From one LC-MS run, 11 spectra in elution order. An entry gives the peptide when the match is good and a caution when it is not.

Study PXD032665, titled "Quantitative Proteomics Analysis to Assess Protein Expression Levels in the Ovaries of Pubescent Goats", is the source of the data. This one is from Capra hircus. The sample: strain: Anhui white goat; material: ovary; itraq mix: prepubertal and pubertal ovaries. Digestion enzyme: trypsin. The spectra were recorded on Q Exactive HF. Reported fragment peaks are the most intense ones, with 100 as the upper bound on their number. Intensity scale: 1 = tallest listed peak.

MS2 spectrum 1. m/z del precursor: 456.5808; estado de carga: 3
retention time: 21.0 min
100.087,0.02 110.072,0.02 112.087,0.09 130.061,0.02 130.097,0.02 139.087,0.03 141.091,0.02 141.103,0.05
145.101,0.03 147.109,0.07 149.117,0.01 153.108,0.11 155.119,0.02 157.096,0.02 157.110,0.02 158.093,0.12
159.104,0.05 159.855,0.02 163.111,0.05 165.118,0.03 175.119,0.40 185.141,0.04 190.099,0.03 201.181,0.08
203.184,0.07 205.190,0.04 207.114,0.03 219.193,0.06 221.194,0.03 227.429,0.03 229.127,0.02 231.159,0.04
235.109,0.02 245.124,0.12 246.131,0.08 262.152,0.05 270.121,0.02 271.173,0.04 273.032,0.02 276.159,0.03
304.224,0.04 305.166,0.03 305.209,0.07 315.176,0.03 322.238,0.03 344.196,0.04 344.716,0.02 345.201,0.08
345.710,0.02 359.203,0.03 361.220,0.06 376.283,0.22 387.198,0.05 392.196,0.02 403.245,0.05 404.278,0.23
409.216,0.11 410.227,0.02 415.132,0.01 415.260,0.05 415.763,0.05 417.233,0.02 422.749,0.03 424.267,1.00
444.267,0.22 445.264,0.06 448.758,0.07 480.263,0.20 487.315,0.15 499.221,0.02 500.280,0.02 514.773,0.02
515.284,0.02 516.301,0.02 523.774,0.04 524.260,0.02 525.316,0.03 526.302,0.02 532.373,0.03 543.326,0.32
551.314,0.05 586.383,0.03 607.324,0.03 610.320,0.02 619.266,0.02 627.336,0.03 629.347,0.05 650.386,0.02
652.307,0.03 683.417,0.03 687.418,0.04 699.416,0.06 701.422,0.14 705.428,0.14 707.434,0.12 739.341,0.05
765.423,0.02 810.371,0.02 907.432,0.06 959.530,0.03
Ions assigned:
* 175.119 = y(1)+
* 480.263 = b(7)++
* 158.093 = y(1)-NH3+
* 409.216 = y(3)+
* 112.087 = Imm-R-NH3
* 305.209 = tag ion
* 907.432 = y(9)+
* 699.416 = b(4)-NH3+
* 739.341 = y(7)+
* 523.774 = b(8)++
* 271.173 = b(2)-NH3++
* 231.159 = b(1)++
* 652.307 = y(6)+
* 959.530 = b(7)+
* 422.749 = b(6)++
* 305.166 = y(2)-NH3+
* 810.371 = y(8)+
* 514.773 = b(8)-H2O++
* 392.196 = y(3)-NH3+
Peptide matches:
1. (+304.21)-RPASGADSFR, probability 0.99
Modified residues: an iTRAQ 8-plex tag on the N-terminus
Monoisotopic mass: 1366.7260 Da
Intensity explained: 22%
Protein's organism: Capra hircus
Order taken from the database: G5-A6

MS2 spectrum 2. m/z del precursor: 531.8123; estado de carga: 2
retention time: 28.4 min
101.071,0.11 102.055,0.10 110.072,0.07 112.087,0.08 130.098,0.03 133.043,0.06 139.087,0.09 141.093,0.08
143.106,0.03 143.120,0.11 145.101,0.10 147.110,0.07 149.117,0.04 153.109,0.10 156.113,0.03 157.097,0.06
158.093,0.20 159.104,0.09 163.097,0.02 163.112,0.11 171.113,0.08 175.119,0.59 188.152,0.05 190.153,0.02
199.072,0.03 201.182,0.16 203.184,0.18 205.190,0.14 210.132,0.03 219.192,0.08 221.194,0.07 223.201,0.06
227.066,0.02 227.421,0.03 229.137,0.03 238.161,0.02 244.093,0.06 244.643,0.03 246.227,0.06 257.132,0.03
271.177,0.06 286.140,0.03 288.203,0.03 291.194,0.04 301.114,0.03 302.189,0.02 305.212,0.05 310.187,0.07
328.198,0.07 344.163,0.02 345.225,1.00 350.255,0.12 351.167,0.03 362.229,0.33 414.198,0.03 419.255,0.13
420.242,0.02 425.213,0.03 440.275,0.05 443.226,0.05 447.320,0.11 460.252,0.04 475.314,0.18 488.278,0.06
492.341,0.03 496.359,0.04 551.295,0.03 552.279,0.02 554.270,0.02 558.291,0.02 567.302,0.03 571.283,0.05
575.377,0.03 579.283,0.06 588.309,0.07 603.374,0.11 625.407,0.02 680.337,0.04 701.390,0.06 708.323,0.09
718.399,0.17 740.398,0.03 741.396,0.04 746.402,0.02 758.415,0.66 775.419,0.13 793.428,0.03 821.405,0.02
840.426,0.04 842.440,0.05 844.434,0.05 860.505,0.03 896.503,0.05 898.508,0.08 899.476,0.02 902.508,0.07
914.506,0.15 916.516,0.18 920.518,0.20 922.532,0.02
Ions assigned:
* 345.225 = y(3)+
* 175.119 = y(1)+
* 362.229 = b(1)+
* 158.093 = y(1)-NH3+
* 475.314 = b(2)+
* 718.399 = b(4)+
* 775.419 = b(5)+
* 447.320 = a(2)+
* 603.374 = b(3)+
* 101.071 = Imm-Q
* 112.087 = Imm-R-NH3
* 328.198 = y(3)-NH3+
* 588.309 = y(5)+
* 701.390 = y(6)+
* 271.177 = y(2)-NH3+
* 443.226 = y(4)-NH3+
* 305.212 = tag ion
* 571.283 = y(5)-NH3+
* 460.252 = y(4)+
* 288.203 = y(2)+
* 575.377 = a(3)+
* 301.114 = int. QDG
* 414.198 = int. LQDG
* 286.140 = y(5)-NH3++
Peptide matches:
1. (+304.21)-GLQDGLR, probability 0.99
Modified residues: an iTRAQ 8-plex tag on the N-terminus
Monoisotopic mass: 1061.6136 Da
Intensity explained: 41%
Order taken from the database: none

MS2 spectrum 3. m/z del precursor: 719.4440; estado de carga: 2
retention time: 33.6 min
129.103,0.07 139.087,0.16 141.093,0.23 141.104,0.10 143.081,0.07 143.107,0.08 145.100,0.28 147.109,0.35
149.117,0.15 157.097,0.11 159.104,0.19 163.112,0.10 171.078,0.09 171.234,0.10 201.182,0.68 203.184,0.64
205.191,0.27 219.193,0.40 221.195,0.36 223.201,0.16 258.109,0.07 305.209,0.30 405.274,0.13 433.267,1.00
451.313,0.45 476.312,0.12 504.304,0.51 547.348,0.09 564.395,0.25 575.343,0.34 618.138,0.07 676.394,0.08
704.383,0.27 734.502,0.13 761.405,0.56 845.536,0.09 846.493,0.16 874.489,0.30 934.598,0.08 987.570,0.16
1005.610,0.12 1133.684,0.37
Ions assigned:
* 433.267 = b(1)+
* 761.405 = b(5)+
* 504.304 = b(2)+
* 451.313 = y(1)+
* 575.343 = b(3)+
* 305.209 = tag ion
* 874.489 = b(6)+
* 704.383 = b(4)+
* 564.395 = y(2)+
* 846.493 = a(6)+
* 987.570 = b(7)+
* 734.502 = y(4)+
* 405.274 = a(1)+
* 1005.610 = y(7)+
* 476.312 = a(2)+
* 845.536 = y(5)-H2O+
* 547.348 = a(3)+
* 143.081 = int. AA
* 258.109 = int. AEG
Peptide matches:
1. (+304.21)-QAAEGILK(+304.21), probability 0.80
2. (+304.21)-QAAEGIIK(+304.21), probability 0.15
Leucine and isoleucine cannot be told apart here.

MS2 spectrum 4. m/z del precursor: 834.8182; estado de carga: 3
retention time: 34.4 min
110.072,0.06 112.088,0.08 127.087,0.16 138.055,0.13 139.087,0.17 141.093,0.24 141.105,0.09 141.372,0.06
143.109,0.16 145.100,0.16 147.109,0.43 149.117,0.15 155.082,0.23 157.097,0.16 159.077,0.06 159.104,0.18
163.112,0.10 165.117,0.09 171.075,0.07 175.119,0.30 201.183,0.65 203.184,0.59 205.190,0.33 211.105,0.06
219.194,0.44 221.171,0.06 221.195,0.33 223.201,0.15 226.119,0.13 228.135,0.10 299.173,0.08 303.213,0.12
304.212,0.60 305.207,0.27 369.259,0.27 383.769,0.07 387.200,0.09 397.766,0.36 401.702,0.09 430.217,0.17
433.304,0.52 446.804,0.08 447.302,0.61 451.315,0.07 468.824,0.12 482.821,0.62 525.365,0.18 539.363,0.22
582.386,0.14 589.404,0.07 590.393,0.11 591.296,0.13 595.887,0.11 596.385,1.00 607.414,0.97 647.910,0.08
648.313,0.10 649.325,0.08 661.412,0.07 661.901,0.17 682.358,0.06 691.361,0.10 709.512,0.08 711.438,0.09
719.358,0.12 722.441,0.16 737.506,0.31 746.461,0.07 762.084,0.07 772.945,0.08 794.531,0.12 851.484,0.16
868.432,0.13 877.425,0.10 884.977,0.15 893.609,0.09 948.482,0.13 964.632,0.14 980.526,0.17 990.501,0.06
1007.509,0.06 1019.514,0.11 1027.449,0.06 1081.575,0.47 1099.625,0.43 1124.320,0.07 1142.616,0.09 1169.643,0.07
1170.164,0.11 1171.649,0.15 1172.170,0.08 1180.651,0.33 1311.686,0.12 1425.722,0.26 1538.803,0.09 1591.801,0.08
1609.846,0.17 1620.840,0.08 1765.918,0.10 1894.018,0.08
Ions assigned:
* 596.385 = b(6)++
* 607.414 = y(2)+
* 482.821 = b(4)++
* 447.302 = b(3)++
* 304.212 = y(2)++
* 1081.575 = y(6)+
* 397.766 = b(2)++
* 1180.651 = y(7)+
* 737.506 = b(1)+
* 175.119 = y(1)+
* 369.259 = b(1)++
* 1425.722 = y(9)+
* 539.363 = b(5)++
* 661.901 = b(7)++
* 980.526 = y(5)+
* 1609.846 = y(11)+
* 157.097 = int. GV
* 851.484 = y(4)+
* 722.441 = y(3)+
* 964.632 = b(4)+
* 1311.686 = y(8)+
* 794.531 = b(2)+
* 590.393 = y(2)-NH3+
* 228.135 = int. IN
* 1765.918 = y(13)+
* 1538.803 = y(10)+
* 893.609 = b(3)+
* 711.438 = b(8)++
* 112.088 = Imm-R-NH3
* 709.512 = a(1)+
* 589.404 = y(2)-H2O+
Peptide matches:
1. (+304.21)-K(+304.21)GVAINMVTEEDK(+304.21)R, probability 0.99
Modified residues: an iTRAQ 8-plex tag on the N-terminus, an iTRAQ 8-plex tag on K1 and an iTRAQ 8-plex tag on K13
Monoisotopic mass: 2501.4404 Da
Intensity explained: 45%
Order taken from the database: none

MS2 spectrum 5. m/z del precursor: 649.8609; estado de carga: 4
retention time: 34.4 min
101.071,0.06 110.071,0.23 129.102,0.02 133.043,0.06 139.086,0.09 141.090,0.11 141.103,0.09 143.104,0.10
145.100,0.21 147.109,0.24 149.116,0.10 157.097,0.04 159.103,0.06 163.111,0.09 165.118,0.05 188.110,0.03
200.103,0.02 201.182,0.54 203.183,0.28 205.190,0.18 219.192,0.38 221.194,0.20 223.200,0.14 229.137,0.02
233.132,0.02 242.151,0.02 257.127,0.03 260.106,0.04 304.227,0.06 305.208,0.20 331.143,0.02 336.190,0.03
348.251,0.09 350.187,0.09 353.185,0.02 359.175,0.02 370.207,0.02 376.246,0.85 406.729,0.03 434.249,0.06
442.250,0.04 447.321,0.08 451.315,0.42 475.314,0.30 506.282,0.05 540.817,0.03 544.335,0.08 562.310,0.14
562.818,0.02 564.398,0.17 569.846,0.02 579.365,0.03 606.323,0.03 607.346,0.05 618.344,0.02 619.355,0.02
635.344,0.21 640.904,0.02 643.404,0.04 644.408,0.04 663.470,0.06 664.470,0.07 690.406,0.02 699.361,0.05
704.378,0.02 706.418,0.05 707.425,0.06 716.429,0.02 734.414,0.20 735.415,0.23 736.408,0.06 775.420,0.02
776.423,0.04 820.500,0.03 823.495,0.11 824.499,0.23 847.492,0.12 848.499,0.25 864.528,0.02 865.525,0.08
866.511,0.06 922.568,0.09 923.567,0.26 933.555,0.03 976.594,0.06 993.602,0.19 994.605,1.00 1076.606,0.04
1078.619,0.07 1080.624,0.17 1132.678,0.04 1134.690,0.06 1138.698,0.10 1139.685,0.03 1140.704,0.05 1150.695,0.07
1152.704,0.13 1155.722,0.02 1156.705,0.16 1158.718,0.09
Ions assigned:
* 451.315 = y(1)+
* 110.071 = Imm-H
* 305.208 = tag ion
* 562.310 = b(2)+
* 350.187 = b(3)++
* 101.071 = Imm-Q
* 434.249 = b(1)+
* 506.282 = b(6)++
* 699.361 = b(3)+
* 442.250 = b(5)++
* 406.729 = b(4)++
* 579.365 = y(2)+
* 716.429 = y(3)+
* 562.818 = b(7)++
Peptide matches:
1. (+304.21)-EQHLAQLQQLQQMHQK(+304.21), probability 0.90
Modified residues: an iTRAQ 8-plex tag on the N-terminus and an iTRAQ 8-plex tag on K16
Monoisotopic mass: 2595.4165 Da
Intensity explained: 13%
Protein's organism: Capra hircus
Order taken from the database: Q8-M13

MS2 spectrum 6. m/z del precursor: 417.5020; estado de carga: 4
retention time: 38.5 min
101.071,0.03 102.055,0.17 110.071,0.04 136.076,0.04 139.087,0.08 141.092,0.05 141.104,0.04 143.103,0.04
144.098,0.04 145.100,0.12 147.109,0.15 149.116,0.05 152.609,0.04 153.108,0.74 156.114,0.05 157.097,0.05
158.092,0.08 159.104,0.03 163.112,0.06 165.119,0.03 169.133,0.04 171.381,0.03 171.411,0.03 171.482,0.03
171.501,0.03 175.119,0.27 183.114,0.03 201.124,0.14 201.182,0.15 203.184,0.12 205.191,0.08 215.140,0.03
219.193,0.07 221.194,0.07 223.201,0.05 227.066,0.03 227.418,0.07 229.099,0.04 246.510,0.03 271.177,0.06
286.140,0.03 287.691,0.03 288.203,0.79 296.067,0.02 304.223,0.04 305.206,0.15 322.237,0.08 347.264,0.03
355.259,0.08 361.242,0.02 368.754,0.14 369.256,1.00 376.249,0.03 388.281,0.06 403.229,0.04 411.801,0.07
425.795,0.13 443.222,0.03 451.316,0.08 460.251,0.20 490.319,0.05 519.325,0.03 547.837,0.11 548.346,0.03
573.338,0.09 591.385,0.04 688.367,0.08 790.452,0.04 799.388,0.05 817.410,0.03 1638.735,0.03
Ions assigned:
* 369.256 = b(1)++
* 288.203 = y(2)+
* 175.119 = y(1)+
* 460.251 = y(4)+
* 102.055 = Imm-E
* 425.795 = b(2)++
* 547.837 = b(4)++
* 573.338 = y(5)+
* 688.367 = y(6)+
* 158.092 = y(1)-NH3+
* 271.177 = y(2)-NH3+
* 490.319 = b(3)++
* 799.388 = y(7)-H2O+
* 403.229 = y(3)+
* 817.410 = y(7)+
* 443.222 = y(4)-NH3+
* 286.140 = int. DLG
Peptide matches:
1. (+304.21)-K(+304.21)LEDLGDLR, probability 0.99
Modified residues: an iTRAQ 8-plex tag on the N-terminus and an iTRAQ 8-plex tag on K1
Monoisotopic mass: 1665.9875 Da
Intensity explained: 46%
Order taken from the database: none

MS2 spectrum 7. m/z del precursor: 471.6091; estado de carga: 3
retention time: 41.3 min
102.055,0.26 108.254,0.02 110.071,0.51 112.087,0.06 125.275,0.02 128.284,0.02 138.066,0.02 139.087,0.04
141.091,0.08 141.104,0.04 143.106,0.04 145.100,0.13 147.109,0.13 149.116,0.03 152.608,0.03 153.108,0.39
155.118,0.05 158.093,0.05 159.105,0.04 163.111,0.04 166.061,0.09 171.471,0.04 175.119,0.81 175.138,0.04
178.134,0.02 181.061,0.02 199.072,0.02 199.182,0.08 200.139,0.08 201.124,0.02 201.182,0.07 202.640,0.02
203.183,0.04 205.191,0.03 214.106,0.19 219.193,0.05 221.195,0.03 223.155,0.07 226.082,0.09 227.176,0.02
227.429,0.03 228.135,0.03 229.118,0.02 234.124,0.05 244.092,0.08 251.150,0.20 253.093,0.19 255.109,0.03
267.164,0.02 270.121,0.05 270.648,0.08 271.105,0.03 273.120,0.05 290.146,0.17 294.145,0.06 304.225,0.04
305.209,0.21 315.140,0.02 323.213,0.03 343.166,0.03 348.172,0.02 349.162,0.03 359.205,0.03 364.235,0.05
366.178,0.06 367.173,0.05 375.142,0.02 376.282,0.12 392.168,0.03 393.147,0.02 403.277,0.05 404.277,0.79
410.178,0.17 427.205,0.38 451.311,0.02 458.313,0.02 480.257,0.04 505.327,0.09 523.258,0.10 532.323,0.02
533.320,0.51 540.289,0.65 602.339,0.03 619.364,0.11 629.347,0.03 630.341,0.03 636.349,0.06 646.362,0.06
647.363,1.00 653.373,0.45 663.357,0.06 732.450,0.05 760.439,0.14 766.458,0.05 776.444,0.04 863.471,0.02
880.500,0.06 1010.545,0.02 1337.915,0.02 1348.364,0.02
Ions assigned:
* 647.363 = b(3)+
* 175.119 = y(1)+
* 404.277 = b(1)+
* 540.289 = y(4)+
* 110.071 = Imm-H
* 533.320 = b(2)+
* 653.373 = y(5)+
* 427.205 = y(3)+
* 102.055 = Imm-E
* 251.150 = int. LH
* 253.093 = int. HD
* 214.106 = y(3)++
* 410.178 = y(3)-NH3+
* 290.146 = y(2)+
* 376.282 = a(1)+
* 523.258 = y(4)-NH3+
* 226.082 = int. EN-H2O
* 505.327 = a(2)+
* 244.092 = int. EN
* 270.648 = y(4)++
* 200.139 = int. NI-CO
* 199.182 = int. IL-CO
* 223.155 = int. LH-CO
* 366.178 = int. LHD
* 880.500 = y(7)+
* 112.087 = Imm-R-NH3
* 636.349 = y(5)-NH3+
* 158.093 = y(1)-NH3+
* 364.235 = int. LLH
* 766.458 = y(6)+
* 273.120 = y(2)-NH3+
* 228.135 = int. NI
* 630.341 = b(3)-NH3+
* 863.471 = y(7)-NH3+
* 227.176 = int. IL
Peptide matches:
1. (+304.21)-VENILLHDR, probability 0.99
Modified residues: an iTRAQ 8-plex tag on the N-terminus
Monoisotopic mass: 1411.8090 Da
Intensity explained: 70%
Order taken from the database: none

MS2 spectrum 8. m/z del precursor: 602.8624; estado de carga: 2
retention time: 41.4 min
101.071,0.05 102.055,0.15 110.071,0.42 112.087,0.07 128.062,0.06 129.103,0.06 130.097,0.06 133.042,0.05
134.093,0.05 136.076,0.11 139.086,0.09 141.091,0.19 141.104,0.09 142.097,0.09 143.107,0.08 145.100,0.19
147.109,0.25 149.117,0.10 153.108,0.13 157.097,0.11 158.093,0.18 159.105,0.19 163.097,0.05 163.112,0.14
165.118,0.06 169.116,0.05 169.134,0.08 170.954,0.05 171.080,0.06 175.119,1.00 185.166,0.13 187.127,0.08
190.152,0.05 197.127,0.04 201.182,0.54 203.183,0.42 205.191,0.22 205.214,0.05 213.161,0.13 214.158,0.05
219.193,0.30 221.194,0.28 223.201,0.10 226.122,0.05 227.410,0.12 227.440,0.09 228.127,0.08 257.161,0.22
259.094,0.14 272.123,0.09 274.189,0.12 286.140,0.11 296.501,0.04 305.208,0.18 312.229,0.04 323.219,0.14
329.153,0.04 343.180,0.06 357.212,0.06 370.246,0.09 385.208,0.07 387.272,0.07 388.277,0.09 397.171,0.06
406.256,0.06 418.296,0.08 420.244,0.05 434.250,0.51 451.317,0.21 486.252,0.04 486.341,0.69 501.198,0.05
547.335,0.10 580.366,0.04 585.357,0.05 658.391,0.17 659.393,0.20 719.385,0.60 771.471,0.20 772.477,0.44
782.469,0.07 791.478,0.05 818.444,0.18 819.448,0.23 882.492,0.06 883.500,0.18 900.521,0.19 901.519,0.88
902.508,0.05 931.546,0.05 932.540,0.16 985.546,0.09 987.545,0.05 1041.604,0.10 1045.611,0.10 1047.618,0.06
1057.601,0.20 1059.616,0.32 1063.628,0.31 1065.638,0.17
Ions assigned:
* 175.119 = y(1)+
* 486.341 = y(4)+
* 719.385 = b(4)+
* 434.250 = b(1)+
* 257.161 = y(2)-NH3+
* 771.471 = y(7)+
* 818.444 = b(5)+
* 158.093 = y(1)-NH3+
* 658.391 = y(6)+
* 102.055 = Imm-E
* 274.189 = y(2)+
* 286.140 = int. LGD
* 547.335 = b(2)+
* 370.246 = y(3)-NH3+
* 272.123 = int. GDV
* 112.087 = Imm-R-NH3
* 385.208 = int. LGDV
* 387.272 = y(3)+
* 406.256 = a(1)+
* 931.546 = b(6)+
* 312.229 = int. VLV
Peptide matches:
1. (+304.21)-ELGDVLVR, probability 0.98
Modified residues: an iTRAQ 8-plex tag on the N-terminus
Monoisotopic mass: 1203.7130 Da
Intensity explained: 31%
Order taken from the database: G3-D4

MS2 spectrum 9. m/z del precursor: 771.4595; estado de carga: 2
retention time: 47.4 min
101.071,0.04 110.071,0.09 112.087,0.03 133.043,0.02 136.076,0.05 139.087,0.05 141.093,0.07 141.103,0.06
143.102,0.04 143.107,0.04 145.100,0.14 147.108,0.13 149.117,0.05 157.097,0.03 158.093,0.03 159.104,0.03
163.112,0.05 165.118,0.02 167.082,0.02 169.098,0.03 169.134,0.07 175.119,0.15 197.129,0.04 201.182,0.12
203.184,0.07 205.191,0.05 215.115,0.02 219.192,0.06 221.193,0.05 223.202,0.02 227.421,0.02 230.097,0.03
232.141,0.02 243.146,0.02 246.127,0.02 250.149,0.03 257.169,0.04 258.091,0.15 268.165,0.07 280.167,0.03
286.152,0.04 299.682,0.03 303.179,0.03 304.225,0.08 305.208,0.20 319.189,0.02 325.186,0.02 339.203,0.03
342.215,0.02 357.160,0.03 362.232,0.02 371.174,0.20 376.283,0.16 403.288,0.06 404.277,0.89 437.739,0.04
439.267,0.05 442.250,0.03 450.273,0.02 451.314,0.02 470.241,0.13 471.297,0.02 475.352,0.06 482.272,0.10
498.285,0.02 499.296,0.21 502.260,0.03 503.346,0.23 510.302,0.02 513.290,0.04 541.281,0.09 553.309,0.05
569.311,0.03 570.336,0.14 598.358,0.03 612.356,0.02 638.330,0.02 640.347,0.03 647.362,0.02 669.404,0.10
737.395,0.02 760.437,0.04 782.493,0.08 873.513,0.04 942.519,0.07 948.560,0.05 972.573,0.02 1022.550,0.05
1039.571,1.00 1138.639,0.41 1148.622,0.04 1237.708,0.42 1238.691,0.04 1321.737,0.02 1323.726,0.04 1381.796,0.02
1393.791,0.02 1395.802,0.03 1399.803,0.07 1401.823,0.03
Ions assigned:
* 1039.571 = y(10)+
* 404.277 = b(1)+
* 1138.639 = y(11)+
* 503.346 = b(2)+
* 499.296 = y(5)+
* 371.174 = int. PC(+57.02)L
* 376.283 = a(1)+
* 258.091 = int. PC(+57.02)
* 175.119 = y(1)+
* 570.336 = y(6)+
* 470.241 = int. VPC(+57.02)L
* 482.272 = y(5)-NH3+
* 669.404 = y(7)+
* 541.281 = int. PC(+57.02)LVA
* 782.493 = y(8)+
* 268.165 = int. VAP
* 169.134 = int. VP-CO
* 942.519 = y(9)+
* 475.352 = a(2)+
* 141.103 = int. AP-CO
* 553.309 = y(6)-NH3+
* 1022.550 = y(10)-NH3+
* 873.513 = b(5)+
* 760.437 = b(4)+
* 286.152 = y(3)-NH3+
* 197.129 = int. VP
* 230.097 = int. PC(+57.02)-CO
* 158.093 = y(1)-NH3+
* 339.203 = int. APVA
* 112.087 = Imm-R-NH3
* 169.098 = int. AP
* 357.160 = int. VPC(+57.02)
* 303.179 = y(3)+
* 232.141 = y(2)+
* 972.573 = b(6)+
* 215.115 = y(2)-NH3+
* 638.330 = int. PC(+57.02)LVAP
* 133.043 = Imm-C(cam)
* 325.186 = int. PVAG
Peptide matches:
1. (+304.21)-VVPC(+57.02)LVAPVAGR, probability 0.99
Modified residues: an iTRAQ 8-plex tag on the N-terminus and carbamidomethylation on C4
Monoisotopic mass: 1540.9066 Da
Intensity explained: 62%
Order taken from the database: P8-V9

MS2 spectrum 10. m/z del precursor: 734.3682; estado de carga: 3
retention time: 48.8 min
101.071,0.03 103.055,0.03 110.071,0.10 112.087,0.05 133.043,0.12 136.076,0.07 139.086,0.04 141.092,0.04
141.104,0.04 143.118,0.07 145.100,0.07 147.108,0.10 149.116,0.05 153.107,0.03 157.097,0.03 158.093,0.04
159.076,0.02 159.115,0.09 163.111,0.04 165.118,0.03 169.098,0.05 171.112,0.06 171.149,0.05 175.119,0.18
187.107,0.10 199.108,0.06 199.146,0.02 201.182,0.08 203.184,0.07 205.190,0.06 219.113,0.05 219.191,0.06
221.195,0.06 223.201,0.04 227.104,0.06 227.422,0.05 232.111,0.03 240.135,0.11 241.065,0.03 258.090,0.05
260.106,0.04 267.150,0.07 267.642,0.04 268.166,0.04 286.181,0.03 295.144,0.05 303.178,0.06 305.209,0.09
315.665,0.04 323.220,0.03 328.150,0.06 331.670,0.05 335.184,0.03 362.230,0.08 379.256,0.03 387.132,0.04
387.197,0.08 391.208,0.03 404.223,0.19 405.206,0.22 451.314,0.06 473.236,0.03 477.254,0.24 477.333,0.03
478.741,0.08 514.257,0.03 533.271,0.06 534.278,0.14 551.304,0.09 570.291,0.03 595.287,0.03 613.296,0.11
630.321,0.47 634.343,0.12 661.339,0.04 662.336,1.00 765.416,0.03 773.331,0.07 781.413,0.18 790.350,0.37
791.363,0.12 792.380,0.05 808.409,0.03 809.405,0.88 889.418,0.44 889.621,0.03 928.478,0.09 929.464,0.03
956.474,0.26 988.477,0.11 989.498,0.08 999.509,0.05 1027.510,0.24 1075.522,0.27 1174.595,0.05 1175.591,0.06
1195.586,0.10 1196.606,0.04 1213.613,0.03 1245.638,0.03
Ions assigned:
* 662.336 = b(4)+
* 809.405 = b(5)+
* 630.321 = y(6)+
* 889.418 = y(8)+
* 790.350 = y(7)+
* 1075.522 = y(10)+
* 956.474 = b(6)+
* 1027.510 = b(7)+
* 477.254 = b(2)+
* 404.223 = y(4)+
* 175.119 = y(1)+
* 781.413 = a(5)+
* 534.278 = b(3)+
* 634.343 = a(4)+
* 133.043 = Imm-C(cam)
* 988.477 = y(9)+
* 613.296 = y(6)-NH3+
* 187.107 = int. VS
* 1195.586 = b(9)-H2O+
* 928.478 = a(6)+
* 362.230 = b(1)+
* 387.197 = y(4)-NH3+
* 267.150 = int. FF-CO
* 773.331 = y(7)-NH3+
* 143.118 = int. AV-CO
* 1175.591 = y(11)+ isotope
* 533.271 = y(5)+
* 328.150 = int. PET
* 227.104 = int. PE
* 303.178 = y(3)+
* 199.108 = int. PE-CO
* 171.112 = int. AV
* 219.113 = int. FA
* 792.380 = b(5)-NH3+
* 112.087 = Imm-R-NH3
* 169.098 = int. VS-H2O
* 1174.595 = y(11)+
* 295.144 = int. FF
* 258.090 = int. C(+57.02)P
* 387.132 = int. C(+57.02)PE
* 1196.606 = b(9)-NH3+
* 260.106 = int. VC(+57.02)
* 315.665 = y(6)++
* 158.093 = y(1)-NH3+
* 101.071 = Imm-Q
* 1245.638 = y(12)+
* 232.111 = int. VC(+57.02)-CO
* 1213.613 = b(9)+
* 159.076 = int. TG
Peptide matches:
1. (+304.21)-GDGQFFAVSVVC(+57.02)PETGAR, probability 0.99
Modified residues: an iTRAQ 8-plex tag on the N-terminus and carbamidomethylation on C12
Monoisotopic mass: 2200.0890 Da
Intensity explained: 72%
Protein's organism: Capra hircus
Order taken from the database: G16-A17

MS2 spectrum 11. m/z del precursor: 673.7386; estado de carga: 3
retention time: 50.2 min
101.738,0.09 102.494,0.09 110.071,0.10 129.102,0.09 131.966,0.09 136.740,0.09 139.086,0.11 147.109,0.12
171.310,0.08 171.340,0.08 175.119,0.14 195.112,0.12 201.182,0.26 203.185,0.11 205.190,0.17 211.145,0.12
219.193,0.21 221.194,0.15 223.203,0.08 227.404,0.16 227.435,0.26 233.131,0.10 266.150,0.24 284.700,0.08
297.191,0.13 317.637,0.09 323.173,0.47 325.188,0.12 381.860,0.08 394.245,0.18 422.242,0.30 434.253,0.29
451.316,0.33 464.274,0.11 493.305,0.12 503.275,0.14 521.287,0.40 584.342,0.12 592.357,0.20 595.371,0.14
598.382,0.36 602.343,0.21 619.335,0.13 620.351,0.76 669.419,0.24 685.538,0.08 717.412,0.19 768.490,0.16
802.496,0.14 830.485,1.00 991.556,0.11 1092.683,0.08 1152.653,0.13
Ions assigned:
* 830.485 = b(5)+
* 620.351 = b(3)+
* 521.287 = b(2)+
* 598.382 = y(2)+
* 451.316 = y(1)+
* 434.253 = b(1)+
* 669.419 = y(3)+
* 266.150 = int. PPA
* 602.343 = b(3)-H2O+
* 592.357 = a(3)+
* 717.412 = b(4)+
* 768.490 = y(4)+
* 802.496 = a(5)+
* 595.371 = y(9)++
* 503.275 = b(2)-H2O+
* 1152.653 = b(9)+
* 195.112 = int. PP
* 211.145 = int. PL
* 325.188 = int. PAGV
* 1092.683 = y(8)+
Peptide matches:
1. (+304.21)-ESVPLPPAGVVAFK(+304.21), probability 0.99
Modified residues: an iTRAQ 8-plex tag on the N-terminus and an iTRAQ 8-plex tag on K14
Monoisotopic mass: 2018.2026 Da
Intensity explained: 54%
Order taken from the database: P7-G9